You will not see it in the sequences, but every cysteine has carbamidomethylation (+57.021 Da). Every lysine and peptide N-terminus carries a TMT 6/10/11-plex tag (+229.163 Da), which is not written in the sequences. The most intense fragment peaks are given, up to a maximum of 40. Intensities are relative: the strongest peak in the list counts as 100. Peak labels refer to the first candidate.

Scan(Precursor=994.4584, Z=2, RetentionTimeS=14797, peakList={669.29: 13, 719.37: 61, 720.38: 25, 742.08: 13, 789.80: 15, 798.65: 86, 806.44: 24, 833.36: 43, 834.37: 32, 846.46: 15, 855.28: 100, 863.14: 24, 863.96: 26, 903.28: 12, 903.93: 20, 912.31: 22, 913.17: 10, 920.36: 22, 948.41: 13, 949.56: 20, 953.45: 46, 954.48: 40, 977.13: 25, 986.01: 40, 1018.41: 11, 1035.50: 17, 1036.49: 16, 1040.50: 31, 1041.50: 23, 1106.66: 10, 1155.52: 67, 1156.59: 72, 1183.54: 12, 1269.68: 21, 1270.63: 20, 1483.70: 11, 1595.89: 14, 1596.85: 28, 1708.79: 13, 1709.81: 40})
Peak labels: 833.36 y7; 948.41 y8; 1035.50 y9; 1269.68 y11; 719.37 b4; 806.44 b5; 953.45 b6; 1040.50 b7; 1155.52 b8; 1708.79 b13; 1018.41 y9-NH3; 720.38 b4 iso1; 1041.50 b7 iso1; 1270.63 y11 iso1
Rank 1: TCDISFSDPDDLLNF
Match confidence: very strong
Close rivals: none close
PTMs: only the fixed ones; Molecular formula: C84[13C]4H131N18[15N]O31S; Calculated mass: 1986.9084 Da; Intensity explained: 36%; Precursor neutral mass: 1986.902 Da; Residues whose order the peaks leave open: T1-I4, P9-L13, N14-F15

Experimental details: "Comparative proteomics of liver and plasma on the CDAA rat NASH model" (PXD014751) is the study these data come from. Sample from Rattus norvegicus. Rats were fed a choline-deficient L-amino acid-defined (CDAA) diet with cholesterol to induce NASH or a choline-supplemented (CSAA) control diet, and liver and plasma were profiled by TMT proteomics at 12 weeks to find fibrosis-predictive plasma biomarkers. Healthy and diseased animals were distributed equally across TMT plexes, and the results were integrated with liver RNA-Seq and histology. Sample conditions: strain: Han Wistar (RjHan:WI); time: 12 weeks on diet; diet: CDAA and CSAA animals mixed in one TMT plex. The peptides come from proteins digested with trypsin. Spectra were recorded on Orbitrap Fusion Lumos using CID fragmentation. Fragment masses are of low resolution, good to about 0.5 m/z.